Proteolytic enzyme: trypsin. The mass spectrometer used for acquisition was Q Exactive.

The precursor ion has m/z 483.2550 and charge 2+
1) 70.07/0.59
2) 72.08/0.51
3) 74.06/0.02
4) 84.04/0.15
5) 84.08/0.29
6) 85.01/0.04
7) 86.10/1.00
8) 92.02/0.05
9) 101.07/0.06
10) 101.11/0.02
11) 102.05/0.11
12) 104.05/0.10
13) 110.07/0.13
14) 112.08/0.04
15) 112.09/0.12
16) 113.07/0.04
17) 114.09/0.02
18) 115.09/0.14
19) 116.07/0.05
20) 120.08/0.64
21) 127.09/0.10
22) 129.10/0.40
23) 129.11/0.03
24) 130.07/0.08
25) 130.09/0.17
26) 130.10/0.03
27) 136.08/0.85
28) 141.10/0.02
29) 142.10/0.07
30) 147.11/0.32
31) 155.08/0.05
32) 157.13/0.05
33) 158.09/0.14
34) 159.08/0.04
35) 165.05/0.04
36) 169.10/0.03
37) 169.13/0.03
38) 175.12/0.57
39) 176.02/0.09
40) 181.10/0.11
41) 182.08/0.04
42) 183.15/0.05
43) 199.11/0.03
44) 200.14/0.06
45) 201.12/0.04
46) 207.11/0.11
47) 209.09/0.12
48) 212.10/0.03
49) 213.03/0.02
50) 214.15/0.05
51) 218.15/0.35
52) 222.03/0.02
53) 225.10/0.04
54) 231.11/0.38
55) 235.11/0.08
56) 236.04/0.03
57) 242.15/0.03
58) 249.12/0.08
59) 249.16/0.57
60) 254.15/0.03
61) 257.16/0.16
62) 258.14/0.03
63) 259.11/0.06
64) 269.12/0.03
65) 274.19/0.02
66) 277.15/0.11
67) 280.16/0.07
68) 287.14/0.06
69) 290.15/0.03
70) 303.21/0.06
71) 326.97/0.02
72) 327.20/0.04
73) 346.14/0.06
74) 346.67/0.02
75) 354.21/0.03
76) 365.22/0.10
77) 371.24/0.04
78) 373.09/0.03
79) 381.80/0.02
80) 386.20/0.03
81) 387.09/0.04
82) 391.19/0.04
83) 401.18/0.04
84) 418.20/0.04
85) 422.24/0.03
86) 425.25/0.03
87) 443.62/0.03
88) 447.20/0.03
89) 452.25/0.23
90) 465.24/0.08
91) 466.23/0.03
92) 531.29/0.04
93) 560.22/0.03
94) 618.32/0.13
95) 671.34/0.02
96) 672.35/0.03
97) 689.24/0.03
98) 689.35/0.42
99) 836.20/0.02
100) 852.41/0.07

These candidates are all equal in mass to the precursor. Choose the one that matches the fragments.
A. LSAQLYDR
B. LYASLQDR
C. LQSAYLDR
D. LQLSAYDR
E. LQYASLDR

Answer: B
In terms of matched b and y ions, the counts are 4 for A, 8 for B, 4 for C, 4 for D and 4 for E.

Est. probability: 0.99
Peaks accounted for:
y1 175.12
y2 290.15
y3 418.20
y4 531.29
y5 618.32
y6 689.35
y7 852.41
b2 277.15
y1-NH3 158.09
y3-NH3 401.18
y6-H2O 671.34
a2 249.16
Imm-Q-NH3 84.04
Imm-L/I 86.10
Imm-Q 101.07
Imm-R-NH3 112.09
Imm-R 129.11
Imm-Y 136.08